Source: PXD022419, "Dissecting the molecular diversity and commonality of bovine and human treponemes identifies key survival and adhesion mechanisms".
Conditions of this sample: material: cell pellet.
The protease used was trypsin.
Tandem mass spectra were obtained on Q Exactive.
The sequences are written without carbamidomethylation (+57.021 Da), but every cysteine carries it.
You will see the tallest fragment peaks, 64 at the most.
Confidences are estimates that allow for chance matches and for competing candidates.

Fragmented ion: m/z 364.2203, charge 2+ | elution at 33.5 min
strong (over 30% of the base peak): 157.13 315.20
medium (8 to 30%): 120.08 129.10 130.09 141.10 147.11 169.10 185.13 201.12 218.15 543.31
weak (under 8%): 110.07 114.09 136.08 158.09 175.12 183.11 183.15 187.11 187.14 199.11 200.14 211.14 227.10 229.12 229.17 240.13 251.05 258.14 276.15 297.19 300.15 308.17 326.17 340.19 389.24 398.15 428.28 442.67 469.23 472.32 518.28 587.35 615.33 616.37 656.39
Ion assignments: 147.11 (y1 +K), 218.15 (y2 +A), 315.20 (y3 +P), 428.28 (y4 +I), 543.31 (y5 +D), 656.39 (y6 +I), 185.13 (b2 +AI), 300.15 (b3 +D), 129.10 (y1-18), 130.09 (y1-17), 200.14 (y2-18), 201.12 (y2-17), 297.19 (y3-18), 157.13 (a2), 141.10 (internal PA-28), 169.10 (internal PA), 183.15 (internal IP-28), 211.14 (internal IP), 229.12 (internal ID), 326.17 (internal DIP)
Best match: AIDIPAK
Certainty: 0.99
Not ruled out: none
Molecular formula: C33H58N8O10
Monoisotopic mass: 726.4276 Da
Cleavages seen: 6 of 6
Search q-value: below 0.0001
From protein: Bacterial repeat domain-containing protein (HMPREF9195_01529, A0AA87TEI9)
Location: 418-424
Neutral mass: 726.426 Da
Order not fixed by the main ion series: none